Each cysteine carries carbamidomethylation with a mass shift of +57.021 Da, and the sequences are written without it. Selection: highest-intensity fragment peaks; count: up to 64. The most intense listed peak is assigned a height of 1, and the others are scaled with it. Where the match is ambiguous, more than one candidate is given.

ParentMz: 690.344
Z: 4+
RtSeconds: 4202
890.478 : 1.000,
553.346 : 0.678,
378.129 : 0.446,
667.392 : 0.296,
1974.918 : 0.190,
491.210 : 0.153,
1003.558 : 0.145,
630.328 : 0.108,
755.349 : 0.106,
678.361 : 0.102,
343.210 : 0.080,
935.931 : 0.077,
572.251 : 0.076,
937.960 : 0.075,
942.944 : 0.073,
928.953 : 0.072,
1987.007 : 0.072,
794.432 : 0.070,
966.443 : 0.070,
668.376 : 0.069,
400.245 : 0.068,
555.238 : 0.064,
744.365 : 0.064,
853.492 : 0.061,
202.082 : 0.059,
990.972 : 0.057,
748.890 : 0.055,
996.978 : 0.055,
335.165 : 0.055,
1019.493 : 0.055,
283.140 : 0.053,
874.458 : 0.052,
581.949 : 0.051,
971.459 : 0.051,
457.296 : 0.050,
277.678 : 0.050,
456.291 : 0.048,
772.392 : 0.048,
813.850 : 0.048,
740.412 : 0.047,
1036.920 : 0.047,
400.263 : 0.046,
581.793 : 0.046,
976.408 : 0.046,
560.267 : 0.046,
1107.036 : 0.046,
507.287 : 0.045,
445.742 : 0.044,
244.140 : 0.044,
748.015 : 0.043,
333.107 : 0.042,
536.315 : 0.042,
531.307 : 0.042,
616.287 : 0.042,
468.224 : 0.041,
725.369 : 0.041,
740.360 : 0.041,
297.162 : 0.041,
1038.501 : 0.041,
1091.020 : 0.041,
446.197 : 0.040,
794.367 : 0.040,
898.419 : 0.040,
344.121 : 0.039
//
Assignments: 343.21 y(3), 456.29 y(4), 553.35 y(5), 667.39 y(6), 853.49 y(8), 630.33 y(11)++, 1987.01 y(17), 772.39 b(7), 996.98 b(17)++, 536.32 y(5)-NH3, 928.95 y(16)-NH3++, 1107.04 y(19)-NH3++, 755.35 b(7)-NH3, 1974.92 b(17)-H2O
Putative peptide: LSNITNELNYTVHENYSVNPIAPR
Confidence: strong, 90%
Formula: C121H188N34O40 | Matched intensity: 31% | Bonds covered: 8 of 23 | Order taken from the database: L1-E7, L8-H13, E14-Y16, A22-R24

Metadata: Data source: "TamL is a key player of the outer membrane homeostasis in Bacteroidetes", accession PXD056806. The material is from Flavobacterium johnsoniae. Recorded for this sample: medium: CYE medium. The proteins underwent trypsin digestion. Data acquired on timsTOF Pro.